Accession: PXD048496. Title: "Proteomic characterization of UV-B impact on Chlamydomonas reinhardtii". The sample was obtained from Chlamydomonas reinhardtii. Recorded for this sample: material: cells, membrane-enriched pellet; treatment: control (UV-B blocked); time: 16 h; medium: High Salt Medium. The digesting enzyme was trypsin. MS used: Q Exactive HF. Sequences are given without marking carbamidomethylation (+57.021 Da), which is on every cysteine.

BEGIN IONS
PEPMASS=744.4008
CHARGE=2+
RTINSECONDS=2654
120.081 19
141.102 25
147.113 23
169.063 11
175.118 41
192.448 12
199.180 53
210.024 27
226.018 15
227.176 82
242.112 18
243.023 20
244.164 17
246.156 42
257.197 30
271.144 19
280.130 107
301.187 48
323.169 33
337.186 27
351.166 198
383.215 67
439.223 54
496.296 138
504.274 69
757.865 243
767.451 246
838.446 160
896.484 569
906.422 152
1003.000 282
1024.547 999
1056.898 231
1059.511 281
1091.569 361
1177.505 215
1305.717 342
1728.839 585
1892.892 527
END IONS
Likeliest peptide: (-17.03)-QAPALQESALLHAR (99%)
Calculated mass: 1486.7892 Da; Error: -1.5 ppm; Bond coverage: 10 of 13; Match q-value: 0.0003; Precursor neutral mass: 1486.787 Da
Explained peaks:
mz,ion
175.118,y1
199.180,LL-28 internal
227.176,LL internal
246.156,y2
280.130,b3
323.169,a4
351.166,b4
383.215,y3
496.296,y4
504.274,y9-17(2+)
767.451,y7
896.484,y8
1024.547,y9
1305.717,y12